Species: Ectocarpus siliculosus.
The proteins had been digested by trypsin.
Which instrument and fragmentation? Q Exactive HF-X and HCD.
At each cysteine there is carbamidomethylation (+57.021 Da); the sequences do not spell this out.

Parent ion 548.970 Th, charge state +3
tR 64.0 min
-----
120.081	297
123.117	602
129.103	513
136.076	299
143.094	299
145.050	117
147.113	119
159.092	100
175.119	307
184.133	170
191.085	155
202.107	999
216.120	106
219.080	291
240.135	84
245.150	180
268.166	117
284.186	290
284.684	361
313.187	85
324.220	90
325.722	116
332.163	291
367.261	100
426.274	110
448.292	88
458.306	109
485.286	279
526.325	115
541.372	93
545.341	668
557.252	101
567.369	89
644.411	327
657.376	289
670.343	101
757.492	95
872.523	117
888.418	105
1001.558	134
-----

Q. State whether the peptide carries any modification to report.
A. Yes (oxidation on M1).

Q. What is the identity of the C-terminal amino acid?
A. Arginine (R).

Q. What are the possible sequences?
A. M[Oxidation]ALPSKEDIVSAVLR
Chance of being right: 99%

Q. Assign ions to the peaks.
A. y1 at 175.12, a2 at 191.09, b2 at 219.08, b3-CH4SO at 268.17, internal-PSK at 313.19, b3 at 332.16, internal-LPSK at 426.27, y4 at 458.31, y5 at 545.34, y6 at 644.41, y12++ at 657.38, b13-H2O++ at 670.34, y7 at 757.49, y8 at 872.52, b8 at 888.42, y9 at 1001.56

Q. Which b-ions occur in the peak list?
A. b2, b3 and b8.

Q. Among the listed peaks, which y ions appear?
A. y1, y4, y5, y6, y7, y8, y9 and y12.

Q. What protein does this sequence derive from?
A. Pyruvate dehydrogenase E1 component subunit beta (PDH, D8LIJ4), residues 342 to 356.

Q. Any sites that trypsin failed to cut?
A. 1 (after K6).